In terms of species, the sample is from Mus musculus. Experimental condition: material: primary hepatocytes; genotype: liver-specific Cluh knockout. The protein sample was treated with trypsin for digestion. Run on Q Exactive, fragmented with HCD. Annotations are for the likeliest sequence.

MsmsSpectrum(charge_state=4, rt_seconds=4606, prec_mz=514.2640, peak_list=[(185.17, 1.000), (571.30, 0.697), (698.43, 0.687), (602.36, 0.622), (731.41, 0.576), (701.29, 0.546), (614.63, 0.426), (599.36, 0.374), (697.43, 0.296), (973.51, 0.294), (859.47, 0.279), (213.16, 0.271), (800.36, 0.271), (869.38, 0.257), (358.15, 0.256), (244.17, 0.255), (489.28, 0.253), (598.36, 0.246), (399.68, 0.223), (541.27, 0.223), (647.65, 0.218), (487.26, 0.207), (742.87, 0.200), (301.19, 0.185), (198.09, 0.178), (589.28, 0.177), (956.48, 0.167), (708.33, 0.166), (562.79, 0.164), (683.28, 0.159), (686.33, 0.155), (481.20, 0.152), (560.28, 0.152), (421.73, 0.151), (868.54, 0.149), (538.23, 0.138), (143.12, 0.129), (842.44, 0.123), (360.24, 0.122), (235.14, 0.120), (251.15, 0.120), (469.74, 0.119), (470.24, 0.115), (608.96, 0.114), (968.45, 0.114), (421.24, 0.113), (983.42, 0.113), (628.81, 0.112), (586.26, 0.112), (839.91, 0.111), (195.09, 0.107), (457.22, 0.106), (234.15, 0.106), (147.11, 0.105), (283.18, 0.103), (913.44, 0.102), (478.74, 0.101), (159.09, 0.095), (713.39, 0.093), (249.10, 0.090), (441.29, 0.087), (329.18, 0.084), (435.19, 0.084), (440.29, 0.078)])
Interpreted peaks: 147.11 is y1 +K; 360.24 is y3 +RG; 489.28 is y4 +E; 602.36 is y5 +I; 731.41 is y6 +E; 859.47 is y7 +Q; 973.51 is y8 +N; 487.26 is y8++; 571.30 is y10++ +PA; 628.81 is y11++ +D; 686.33 is y12++ +D; 742.87 is y13++ +L; 839.91 is y15++ +GH; 560.28 is y15+++; 614.63 is y16+++ +Y; 647.65 is y17+++ +V; 213.16 is b2 +IV; 913.44 is b8; 457.22 is b8++; 541.27 is b10++ +PA; 713.39 is y6-H2O; 842.44 is y7-NH3; 421.24 is y7-H2O++; 421.73 is y7-NH3++; 956.48 is y8-NH3; 478.74 is y8-NH3++; 562.79 is y10-NH3++; 589.28 is b11-H2O++; 185.17 is a2; 195.09 is int(GH); 251.15 is int(HL); 358.15 is int(YGH); 481.20 is int(HLDD)
Call: IVYGHLDDPANQEIERGK
Conf.: almost certain
Next best: nothing close
PTMs: none; Monoisotopic mass: 2053.0229 Da; Cleavages seen: 14 of 17; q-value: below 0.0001; Taxon: Mus musculus; Order not fixed by the main ion series: G4-H5, P9-A10, R16-G17
Likely also present: GTGIVSAPVPK, charge 2, m/z 513.30; its peaks: 244.17 is y2; 329.18 is b4; 440.29 is y4; 598.36 is y6; 697.43 is y7